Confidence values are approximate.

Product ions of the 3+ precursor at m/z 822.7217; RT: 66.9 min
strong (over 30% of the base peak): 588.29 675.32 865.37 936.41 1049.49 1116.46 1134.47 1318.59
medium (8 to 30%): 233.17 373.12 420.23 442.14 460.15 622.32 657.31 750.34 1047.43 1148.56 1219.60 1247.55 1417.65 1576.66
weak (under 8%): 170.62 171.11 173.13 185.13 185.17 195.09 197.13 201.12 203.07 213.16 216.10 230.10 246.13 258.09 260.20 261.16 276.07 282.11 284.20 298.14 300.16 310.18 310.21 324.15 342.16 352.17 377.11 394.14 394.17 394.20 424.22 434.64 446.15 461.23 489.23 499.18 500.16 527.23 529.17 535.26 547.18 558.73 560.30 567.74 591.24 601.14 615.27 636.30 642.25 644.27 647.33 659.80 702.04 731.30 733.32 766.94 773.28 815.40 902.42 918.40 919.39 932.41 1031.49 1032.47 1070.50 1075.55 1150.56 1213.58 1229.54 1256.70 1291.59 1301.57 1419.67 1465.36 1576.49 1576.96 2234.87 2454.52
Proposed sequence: HGFFVSPC[Carbamidomethyl]DSLAVIADNTDC[Carbamidomethyl]IK 0.99
Modified residues: carbamidomethylation on C8 and carbamidomethylation on C20 | Elemental formula: C107H164N28O35S2 | Matched intensity: 85% | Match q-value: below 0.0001
Explained peaks: 171.11 is int(AV), 173.13 is int(SL-28), 185.13 is int(LA), 185.17 is int(VI-28), 195.09 is b2, 201.12 is int(SL), 203.07 is int(DS), 213.16 is int(VI), 216.10 is int(NT), 230.10 is int(PC[Carbamidomethyl]-28), 258.09 is int(PC[Carbamidomethyl]), 260.20 is y2, 276.07 is int(C[Carbamidomethyl]D), 284.20 is int(LAV), 300.16 is int(IAD), 324.15 is b3-18, 342.16 is b3, 352.17 is int(GFF), 373.12 is int(PC[Carbamidomethyl]D), 377.11 is int(TDC[Carbamidomethyl]), 420.23 is y3, 446.15 is int(DNTD), 460.15 is int(SPC[Carbamidomethyl]D), 489.23 is b4, 535.26 is y4, 558.73 is b10-18^2, 560.30 is a5, 567.74 is b10^2, 588.29 is b5, 615.27 is b11-18^2, 636.30 is y5, 644.27 is int(PC[Carbamidomethyl]DSLA), 647.33 is a6, 657.31 is b6-18, 659.80 is b12^2, 675.32 is b6, 733.32 is y6-17, 750.34 is y6, 865.37 is y7, 918.40 is y8-18, 919.39 is y8-17, 932.41 is b8, 936.41 is y8, 1031.49 is y9-18, 1032.47 is y9-17, 1047.43 is b9, 1049.49 is y9, 1116.46 is b10-18, 1134.47 is b10, 1148.56 is y10, 1219.60 is y11, 1229.54 is b11-18, 1247.55 is b11, 1318.59 is b12, 1417.65 is b13

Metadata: The sample was prepared from Schistosoma mansoni. The sample: material: esophageal fragment; time: adult, 45 days after mouse infection. Proteolysis: trypsin.